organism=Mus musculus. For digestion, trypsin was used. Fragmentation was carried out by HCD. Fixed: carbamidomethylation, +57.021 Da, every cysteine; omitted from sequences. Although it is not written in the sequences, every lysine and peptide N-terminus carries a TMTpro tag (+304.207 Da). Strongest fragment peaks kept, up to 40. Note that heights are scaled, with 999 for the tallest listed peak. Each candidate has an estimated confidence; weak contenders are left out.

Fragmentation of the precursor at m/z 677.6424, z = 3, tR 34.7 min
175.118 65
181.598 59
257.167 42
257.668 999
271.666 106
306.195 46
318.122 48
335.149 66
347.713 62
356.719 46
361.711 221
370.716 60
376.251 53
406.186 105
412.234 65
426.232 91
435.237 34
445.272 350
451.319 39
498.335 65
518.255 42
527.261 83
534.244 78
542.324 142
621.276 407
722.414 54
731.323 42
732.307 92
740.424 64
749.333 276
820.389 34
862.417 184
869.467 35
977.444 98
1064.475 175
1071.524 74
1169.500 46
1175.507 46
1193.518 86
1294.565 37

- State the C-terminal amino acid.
  Residue: arginine (R).

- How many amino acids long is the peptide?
  The peptide has 15 residues.

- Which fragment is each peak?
  175.118  y1
335.149  y2
406.186  y3
534.244  y4
621.276  y5
749.333  y6
862.417  y7
977.444  y8
1064.475  y9
1193.518  y10
1294.565  y11
376.251  b1
1169.500  b8
318.122  y2-NH3
731.323  y6-H2O
732.307  y6-NH3
1175.507  y10-H2O
445.272  b2-H3PO4
542.324  b3-H3PO4
740.424  b5-H3PO4
820.389  b5-H2O
869.467  b6-H3PO4
1071.524  b8-H3PO4

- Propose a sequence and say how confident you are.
  - AS[Phospho]PPTESDLQSQACR (0.99)

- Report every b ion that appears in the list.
  b1 and b8.

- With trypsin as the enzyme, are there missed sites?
  No.